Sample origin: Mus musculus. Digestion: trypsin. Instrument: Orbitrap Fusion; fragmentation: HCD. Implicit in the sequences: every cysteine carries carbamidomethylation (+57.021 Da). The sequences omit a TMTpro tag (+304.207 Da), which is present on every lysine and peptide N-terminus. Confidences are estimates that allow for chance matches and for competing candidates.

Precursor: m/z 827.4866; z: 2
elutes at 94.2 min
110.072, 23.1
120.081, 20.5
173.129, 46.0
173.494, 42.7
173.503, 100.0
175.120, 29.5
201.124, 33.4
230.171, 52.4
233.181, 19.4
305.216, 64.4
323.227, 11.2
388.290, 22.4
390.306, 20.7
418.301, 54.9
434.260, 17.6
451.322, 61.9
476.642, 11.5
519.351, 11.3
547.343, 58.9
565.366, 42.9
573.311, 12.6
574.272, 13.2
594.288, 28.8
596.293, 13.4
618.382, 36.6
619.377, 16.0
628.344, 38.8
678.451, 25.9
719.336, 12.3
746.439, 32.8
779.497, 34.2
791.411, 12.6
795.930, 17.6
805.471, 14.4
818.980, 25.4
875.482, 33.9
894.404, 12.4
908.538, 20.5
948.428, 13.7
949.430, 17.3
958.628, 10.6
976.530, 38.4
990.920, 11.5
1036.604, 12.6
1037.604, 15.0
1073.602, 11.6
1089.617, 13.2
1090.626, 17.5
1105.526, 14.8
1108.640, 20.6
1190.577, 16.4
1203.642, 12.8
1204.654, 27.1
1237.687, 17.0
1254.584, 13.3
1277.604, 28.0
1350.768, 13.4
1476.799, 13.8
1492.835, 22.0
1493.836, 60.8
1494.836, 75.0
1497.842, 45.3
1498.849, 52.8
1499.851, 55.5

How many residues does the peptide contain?
9 residues.

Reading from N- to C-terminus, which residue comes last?
Lysine, written K.

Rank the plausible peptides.
LEAQETLNK
Conf.: 0.99

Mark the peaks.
{"y1": 451.32, "y2": 565.37, "y3": 678.45, "y4": 779.50, "y5": 908.54, "y6": 1036.60, "b1": 418.30, "b2": 547.34, "b3": 618.38, "b4": 746.44, "b5": 875.48, "b6": 976.53, "b7": 1089.62, "a1": 390.31, "a2": 519.35, "prec-NH3++": 818.98, "whole tag": 305.22, "y6 isotope": 1037.60, "b7 isotope": 1090.63}

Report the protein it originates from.
Golgi integral membrane protein 4 (Golim4, Q8BXA1), residues 94 to 102.

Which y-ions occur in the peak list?
y1, y2, y3, y4, y5 and y6.

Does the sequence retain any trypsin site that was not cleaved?
Missed sites: 0.

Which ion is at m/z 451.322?
The identity of the m/z 451.322 peak is y1: the last residue (K), charge 1+.